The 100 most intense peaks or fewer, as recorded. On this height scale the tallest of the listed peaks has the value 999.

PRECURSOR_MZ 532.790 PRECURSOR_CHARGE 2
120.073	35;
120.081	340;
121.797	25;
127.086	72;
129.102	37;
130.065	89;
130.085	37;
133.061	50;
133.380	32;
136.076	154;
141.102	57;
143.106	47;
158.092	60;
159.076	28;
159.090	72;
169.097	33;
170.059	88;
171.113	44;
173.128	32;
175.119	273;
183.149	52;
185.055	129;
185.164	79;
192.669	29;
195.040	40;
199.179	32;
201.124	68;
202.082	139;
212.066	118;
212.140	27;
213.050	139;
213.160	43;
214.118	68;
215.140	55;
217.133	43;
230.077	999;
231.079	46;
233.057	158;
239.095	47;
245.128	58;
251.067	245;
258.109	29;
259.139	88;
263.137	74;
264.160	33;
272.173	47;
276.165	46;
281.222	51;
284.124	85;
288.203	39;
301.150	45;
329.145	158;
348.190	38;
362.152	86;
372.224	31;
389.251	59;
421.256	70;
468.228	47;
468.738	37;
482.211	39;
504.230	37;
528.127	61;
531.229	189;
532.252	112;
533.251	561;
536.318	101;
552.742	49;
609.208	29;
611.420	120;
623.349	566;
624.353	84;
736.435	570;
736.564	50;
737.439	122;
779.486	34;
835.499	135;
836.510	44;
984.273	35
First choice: DNVLSFITR
Assignment confidence: 99%
Other candidates: none in contention
Mods: none | Share of listed intensity explained: 55% | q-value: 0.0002 | Neutral mass: 1063.565 Da | Stretches of unproven order: D1-N2
Explained peaks: y1 +R 175.119; y2 +T 276.165; y3 +I 389.251; y4 +F 536.318; y5 +S 623.349; y6 +L 736.435; y7 +V 835.499; b2 +DN 230.077; b3 +V 329.145; y1-NH3 158.092; y2-NH3 259.139; y3-NH3 372.224; b2-H2O 212.066; b2-NH3 213.050; a2 202.082; a3 301.150; int LS-CO 173.128; int VL-CO 185.164; int LS 201.124; int VL 213.160; int NV 214.118; int IT 215.140; int LSF 348.190; Imm-F 120.081; b2 13C 231.079; y5 13C 624.353; y6 13C 737.439

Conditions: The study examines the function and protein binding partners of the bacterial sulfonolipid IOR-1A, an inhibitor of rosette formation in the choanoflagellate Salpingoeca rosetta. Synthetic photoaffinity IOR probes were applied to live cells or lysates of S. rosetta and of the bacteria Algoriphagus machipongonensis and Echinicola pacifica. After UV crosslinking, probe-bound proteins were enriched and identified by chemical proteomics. Enzymatic digestion was performed using trypsin.